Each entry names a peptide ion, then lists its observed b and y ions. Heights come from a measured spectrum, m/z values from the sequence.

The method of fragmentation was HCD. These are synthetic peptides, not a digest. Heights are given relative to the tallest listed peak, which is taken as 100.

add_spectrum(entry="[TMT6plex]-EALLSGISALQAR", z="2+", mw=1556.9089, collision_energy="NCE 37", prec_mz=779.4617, peaks=[(175.1190,49,"y1"),(246.1561,10,"y2"),(359.2128,83,"b1"),(374.2146,8,"y3"),(430.2499,89,"b2"),(487.2987,6,"y4"),(543.3340,100,"b3"),(558.3358,8,"y5"),(645.3679,21,"y6"),(656.4180,66,"b4"),(743.4501,34,"b5"),(758.4519,12,"y7"),(800.4716,55,"b6"),(815.4734,38,"y8"),(902.5054,90,"y9"),(913.5556,31,"b7"),(1000.5876,23,"b8"),(1015.5895,73,"y10"),(1071.6248,24,"b9"),(1128.6736,45,"y11"),(1184.7089,21,"b10"),(1199.7107,76,"y12"),(1312.7673,8,"b11")])

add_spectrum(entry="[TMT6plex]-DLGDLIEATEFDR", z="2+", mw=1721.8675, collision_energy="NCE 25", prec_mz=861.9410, peaks=[(175.1190,89,"y1"),(290.1459,2,"y2"),(345.1971,39,"b1"),(437.2143,23,"y3"),(458.2812,23,"b2"),(515.3027,7,"b3"),(566.2569,3,"y4"),(630.3297,100,"b4"),(667.3046,6,"y5"),(738.3417,37,"y6"),(743.4137,17,"b5"),(856.4977,26,"b6"),(867.3843,15,"y7"),(980.4683,11,"y8"),(985.5403,33,"b7"),(1056.5775,11,"b8"),(1093.5524,72,"y9"),(1157.6251,6,"b9"),(1208.5793,5,"y10"),(1265.6008,18,"y11"),(1286.6677,15,"b10"),(1378.6849,20,"y12"),(1433.7361,3,"b11"),(1548.7631,45,"b12")])

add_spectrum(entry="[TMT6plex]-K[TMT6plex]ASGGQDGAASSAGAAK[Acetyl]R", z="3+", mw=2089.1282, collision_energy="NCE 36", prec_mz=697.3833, peaks=[(175.1190,17,"y1"),(294.2177,6,"b1^2"),(329.7362,4,"b2^2"),(345.2245,2,"y2"),(373.2523,7,"b3^2"),(401.7630,5,"b4^2"),(416.2616,4,"y3"),(430.2737,5,"b5^2"),(487.2987,3,"y4"),(494.3030,21,"b6^2"),(544.3202,19,"y5"),(551.8165,100,"b7^2"),(580.3272,55,"b8^2"),(587.4281,4,"b1"),(615.3573,21,"y6"),(615.8458,55,"b9^2"),(651.3643,38,"b10^2"),(658.4652,2,"b2"),(694.8804,20,"b11^2"),(702.3893,23,"y7"),(738.3964,10,"b12^2"),(745.4973,2,"b3"),(773.9149,5,"b13^2"),(789.4213,37,"y8"),(802.4257,14,"b14^2"),(837.9442,9,"b15^2"),(859.5402,4,"b5"),(860.4584,29,"y9"),(873.4628,7,"b16^2"),(931.4955,11,"y10"),(958.5155,6,"b17^2"),(987.5988,2,"b6"),(988.5170,41,"y11"),(1102.6257,3,"b7"),(1103.5439,11,"y12"),(1159.6472,2,"b8"),(1230.6843,2,"b9"),(1345.6455,3,"y15")])

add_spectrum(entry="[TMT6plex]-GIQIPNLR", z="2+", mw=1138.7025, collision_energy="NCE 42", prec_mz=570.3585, peaks=[(175.1190,47,"y1"),(287.1917,20,"b1"),(288.2030,9,"y2"),(400.2757,29,"b2"),(402.2459,2,"y3"),(499.2987,28,"y4"),(528.3343,100,"b3"),(612.3828,7,"y5"),(641.4184,45,"b4"),(740.4413,8,"y6"),(852.5141,11,"b6"),(853.5254,8,"y7")])

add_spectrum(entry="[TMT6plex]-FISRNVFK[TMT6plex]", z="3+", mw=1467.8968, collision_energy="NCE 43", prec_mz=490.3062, peaks=[(262.1757,2,"y2^2"),(367.2315,23,"b4^2"),(376.2757,84,"y1"),(377.2386,66,"b1"),(424.2530,14,"b5^2"),(446.7820,2,"y5^2"),(473.7872,6,"b6^2"),(523.3442,100,"y2"),(546.8400,11,"y7^2"),(577.3547,26,"b3"),(622.4125,21,"y3"),(733.4558,3,"b4"),(736.4555,15,"y4")])

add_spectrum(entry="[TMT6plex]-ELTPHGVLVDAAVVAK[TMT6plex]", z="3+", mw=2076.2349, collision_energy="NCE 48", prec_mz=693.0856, peaks=[(359.2128,16,"b1"),(376.2757,21,"y1"),(404.2318,62,"b5^2"),(432.7425,100,"b6^2"),(447.3128,30,"y2"),(472.2969,23,"b2"),(482.2767,21,"b7^2"),(538.8187,6,"b8^2"),(546.3813,20,"y3"),(573.3445,88,"b3"),(645.4497,7,"y4"),(645.8664,5,"b10^2"),(670.3973,4,"b4"),(716.4868,4,"y5"),(787.5239,3,"y6"),(807.4562,3,"b5"),(864.4777,2,"b6"),(902.5508,2,"y7")])

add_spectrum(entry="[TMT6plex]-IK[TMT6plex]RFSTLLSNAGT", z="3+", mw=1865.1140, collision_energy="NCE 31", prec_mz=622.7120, peaks=[(120.0655,31,"y1"),(177.0870,23,"y2"),(248.1241,1,"y3"),(343.2543,1,"b1"),(596.3843,16,"b6^2"),(652.9264,19,"b7^2"),(709.4684,25,"b8^2"),(752.9844,33,"b9^2"),(810.0059,100,"b10^2"),(845.5244,31,"b11^2"),(874.0352,21,"b12^2")])